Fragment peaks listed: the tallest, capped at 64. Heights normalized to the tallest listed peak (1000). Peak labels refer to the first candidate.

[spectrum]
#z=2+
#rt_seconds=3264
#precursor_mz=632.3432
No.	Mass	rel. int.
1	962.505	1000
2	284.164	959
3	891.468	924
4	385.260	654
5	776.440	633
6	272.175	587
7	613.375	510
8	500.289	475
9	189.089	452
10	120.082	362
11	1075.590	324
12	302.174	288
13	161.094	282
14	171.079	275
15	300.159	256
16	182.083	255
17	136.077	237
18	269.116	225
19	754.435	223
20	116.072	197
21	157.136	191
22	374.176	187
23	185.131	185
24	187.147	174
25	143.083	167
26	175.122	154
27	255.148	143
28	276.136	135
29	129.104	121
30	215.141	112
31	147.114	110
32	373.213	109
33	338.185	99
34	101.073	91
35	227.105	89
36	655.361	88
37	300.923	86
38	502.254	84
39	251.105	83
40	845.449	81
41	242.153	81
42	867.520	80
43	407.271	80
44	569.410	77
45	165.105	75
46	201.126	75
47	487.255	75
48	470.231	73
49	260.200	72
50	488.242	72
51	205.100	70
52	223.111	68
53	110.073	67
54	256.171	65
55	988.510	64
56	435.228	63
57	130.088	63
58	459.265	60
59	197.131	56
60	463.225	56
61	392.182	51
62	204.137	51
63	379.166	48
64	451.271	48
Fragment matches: 175.122 y1 +R | 272.175 y2 +P | 385.260 y3 +I | 500.289 y4 +D | 613.375 y5 +I | 776.440 y6 +Y | 891.468 y7 +D | 962.505 y8 +A | 1075.590 y9 +L | 189.089 b2 +ST | 302.174 b3 +L | 373.213 b4 +A | 488.242 b5 +D | 255.148 y2-NH3 | 171.079 b2-H2O | 284.164 b3-H2O | 470.231 b5-H2O | 161.094 a2 | 157.136 LA-CO internal | 185.131 LA internal | 187.147 TL-CO internal | 197.131 TL-H2O internal | 215.141 TL internal | 300.159 LAD internal | 463.225 LADY internal | 136.077 immonium Y
Call: STLADYIDIPR - 99%
Modifications: none
Formula: C56H90N14O19
Calculated monoisotopic mass: 1262.6507 Da
Precursor error: +16.7 ppm
Explained intensity: 70%
Bond coverage: 9 of 10
Species: Leuconostoc gelidum
Precursor neutral mass: 1262.672 Da
Residues the ladder does not order: S1-T2

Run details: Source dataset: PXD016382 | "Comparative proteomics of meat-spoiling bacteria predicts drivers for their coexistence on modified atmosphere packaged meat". Recorded for this sample: material: bacterial cells; medium: meat simulation medium; time: exponential growth phase. Digestion: trypsin. Instrument: Q Exactive HF-X (fragmentation by HCD).